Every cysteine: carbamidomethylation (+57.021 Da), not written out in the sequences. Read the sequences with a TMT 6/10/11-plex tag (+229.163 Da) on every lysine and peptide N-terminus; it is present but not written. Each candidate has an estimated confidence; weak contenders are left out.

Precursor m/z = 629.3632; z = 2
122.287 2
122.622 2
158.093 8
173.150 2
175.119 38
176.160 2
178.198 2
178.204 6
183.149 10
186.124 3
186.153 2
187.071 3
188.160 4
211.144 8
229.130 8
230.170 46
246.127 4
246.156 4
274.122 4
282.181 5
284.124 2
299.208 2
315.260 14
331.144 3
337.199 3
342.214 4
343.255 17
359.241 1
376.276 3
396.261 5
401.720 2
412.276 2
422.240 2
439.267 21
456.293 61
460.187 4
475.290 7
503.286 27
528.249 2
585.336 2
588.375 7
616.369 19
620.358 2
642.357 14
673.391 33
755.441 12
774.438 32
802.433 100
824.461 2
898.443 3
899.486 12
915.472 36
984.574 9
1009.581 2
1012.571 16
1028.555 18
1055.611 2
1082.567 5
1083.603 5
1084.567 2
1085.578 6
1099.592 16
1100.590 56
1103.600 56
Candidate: LCLGEPLAR
Confidence: 0.99
Calculated mass: 1256.7114 Da | Precursor mass error: +0.4 ppm | Share of listed intensity explained: 75% | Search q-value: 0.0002 | Protein match: Cytochrome P450 2F2 (Cyp2f2, P33267) | Organism: Mus musculus | Measured neutral mass: 1256.712 Da
Matched peaks:
122.287 2 unknown
122.622 2 unknown
158.093 8 y1-NH3
173.150 2 unknown
175.119 38 y1
176.160 2 unknown
178.198 2 unknown
178.204 6 unknown
183.149 10 internal PL-CO
186.124 3 unknown
186.153 2 unknown
187.071 3 internal GE
188.160 4 unknown
211.144 8 internal PL
229.130 8 y2-NH3
230.170 46 whole tag
246.127 4 internal CL-CO
246.156 4 y2
274.122 4 internal CL
282.181 5 internal PLA
284.124 2 internal GEP
299.208 2 unknown
315.260 14 a1
331.144 3 internal CLG
337.199 3 unknown
342.214 4 y3-NH3
343.255 17 b1
359.241 1 y3
376.276 3 unknown
396.261 5 unknown
401.720 2 unknown
412.276 2 unknown
422.240 2 unknown
439.267 21 y4-NH3
456.293 61 y4
460.187 4 internal CLGE
475.290 7 a2
503.286 27 b2
528.249 2 unknown
585.336 2 y5
588.375 7 a3
616.369 19 b3
620.358 2 prec-H2O 2+
642.357 14 y6
673.391 33 b4
755.441 12 y7
774.438 32 a5
802.433 100 b5
824.461 2 unknown
898.443 3 y8-NH3
899.486 12 b6
915.472 36 y8
984.574 9 a7
1009.581 2 unknown
1012.571 16 b7
1028.555 18 unknown
1055.611 2 a8
1082.567 5 unknown
1083.603 5 b8
1084.567 2 unknown
1085.578 6 unknown
1099.592 16 unknown
1100.590 56 unknown
1103.600 56 unknown

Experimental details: The sample analysed here came from Mus musculus. Conditions of this sample: run type: fraction series; material: liver; genotype: Hlcs floxed; time: 24 h fasted; tmt mix: eGFP-injected control and iCre-injected Hlcs liver knockout; fraction: 6. The peptides come from proteins digested with trypsin. Precursors were fragmented using HCD; instrument: Orbitrap Fusion Lumos.